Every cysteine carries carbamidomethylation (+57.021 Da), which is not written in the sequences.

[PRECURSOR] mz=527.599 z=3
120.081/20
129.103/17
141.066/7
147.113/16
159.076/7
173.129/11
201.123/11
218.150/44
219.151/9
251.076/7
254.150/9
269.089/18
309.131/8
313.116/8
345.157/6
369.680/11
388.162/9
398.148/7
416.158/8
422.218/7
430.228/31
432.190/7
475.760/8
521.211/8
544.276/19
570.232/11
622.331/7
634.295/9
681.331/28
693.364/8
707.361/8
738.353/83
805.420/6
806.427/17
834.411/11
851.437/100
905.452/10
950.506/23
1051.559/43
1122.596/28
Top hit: AS(-18.01)GNFATVIGHNPDAK - 55%; ASGNFAT(-18.01)VIGHNPDAK - 10%; another sequence or form - 35%
Too few site-determining ions to place the modification firmly.
Fragment ions (top candidate):
  147.113 y1
  218.150 y2
  430.228 y4
  544.276 y5
  681.331 y6
  738.353 y7
  369.680 y7 2+
  851.437 y8
  950.506 y9
  475.760 y9 2+
  1051.559 y10
  1122.596 y11
  141.066 b2
  129.103 y1-H2O
  201.123 y2-NH3
  834.411 y8-NH3
  309.131 internal GHN
  388.162 internal S(-18.01)GNF
  422.218 internal IGHN
  120.081 Imm-F
  219.151 y2 M+1

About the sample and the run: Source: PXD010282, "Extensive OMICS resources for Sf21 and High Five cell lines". The study's record names Spodoptera frugiperda and Trichoplusia ni. The protease here was trypsin. Note that fragments of known charge are reported as if singly charged.